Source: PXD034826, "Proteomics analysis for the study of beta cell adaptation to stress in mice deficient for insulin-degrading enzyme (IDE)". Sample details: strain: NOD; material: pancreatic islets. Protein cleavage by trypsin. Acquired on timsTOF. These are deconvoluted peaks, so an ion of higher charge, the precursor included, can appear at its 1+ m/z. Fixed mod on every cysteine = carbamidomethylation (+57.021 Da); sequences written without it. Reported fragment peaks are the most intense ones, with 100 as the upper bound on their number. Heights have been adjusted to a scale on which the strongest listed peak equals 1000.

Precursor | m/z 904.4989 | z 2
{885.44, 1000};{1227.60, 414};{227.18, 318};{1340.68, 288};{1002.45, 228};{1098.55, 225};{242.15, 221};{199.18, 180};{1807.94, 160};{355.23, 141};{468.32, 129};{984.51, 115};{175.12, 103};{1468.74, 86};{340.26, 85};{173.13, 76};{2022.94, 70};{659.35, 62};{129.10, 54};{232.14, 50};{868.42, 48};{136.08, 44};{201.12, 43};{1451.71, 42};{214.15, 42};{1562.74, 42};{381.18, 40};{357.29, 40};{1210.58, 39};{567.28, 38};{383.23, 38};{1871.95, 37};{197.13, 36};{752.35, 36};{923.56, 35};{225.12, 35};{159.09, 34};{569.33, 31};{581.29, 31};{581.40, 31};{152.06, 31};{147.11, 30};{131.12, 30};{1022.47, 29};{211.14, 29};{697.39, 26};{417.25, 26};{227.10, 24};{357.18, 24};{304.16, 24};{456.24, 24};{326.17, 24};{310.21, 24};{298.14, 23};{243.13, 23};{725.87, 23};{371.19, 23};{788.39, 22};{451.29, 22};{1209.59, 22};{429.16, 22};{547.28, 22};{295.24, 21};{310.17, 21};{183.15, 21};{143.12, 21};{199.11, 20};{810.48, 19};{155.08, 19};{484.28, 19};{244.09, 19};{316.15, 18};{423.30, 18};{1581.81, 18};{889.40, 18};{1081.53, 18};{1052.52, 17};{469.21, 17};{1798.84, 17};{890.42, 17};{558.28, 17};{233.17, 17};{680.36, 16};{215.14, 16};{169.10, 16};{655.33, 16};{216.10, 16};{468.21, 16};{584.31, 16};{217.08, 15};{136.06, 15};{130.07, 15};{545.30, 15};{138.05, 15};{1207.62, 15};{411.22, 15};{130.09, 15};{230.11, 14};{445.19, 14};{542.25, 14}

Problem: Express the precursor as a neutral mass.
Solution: 1806.983 Da, calculated as (m/z − 1.00728) × 2.

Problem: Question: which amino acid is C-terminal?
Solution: Arginine [R].

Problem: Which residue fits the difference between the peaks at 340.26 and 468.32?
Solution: The two peaks differ by 128.06; this matches glutamine (Q), residue mass 128.06.

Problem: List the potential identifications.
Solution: LLLQIENVPENQLER (prob. 0.99)

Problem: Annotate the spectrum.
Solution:
175.12  y1
197.13  VP internal
199.11  PE-CO internal
199.18  a2
214.15  LQ-CO internal
216.10  EN-CO internal
227.10  PE internal
227.18  b2
242.15  LQ internal
244.09  EN internal
304.16  y2
326.17  VPE internal
340.26  b3
355.23  LLQ internal
357.18  IEN internal
371.19  QIE internal
417.25  y3
451.29  b4-NH3
456.24  IENV internal
468.32  b4
484.28  LQIE internal
545.30  y4
581.40  b5
659.35  y5
725.87  y12-H2O²⁺
788.39  y6
868.42  y7-NH3
885.44  y7
923.56  b8
984.51  y8
1081.53  y9-NH3
1098.55  y9
1209.59  y10-H2O
1210.58  y10-NH3
1227.60  y10
1340.68  y11
1451.71  y12-NH3
1468.74  y12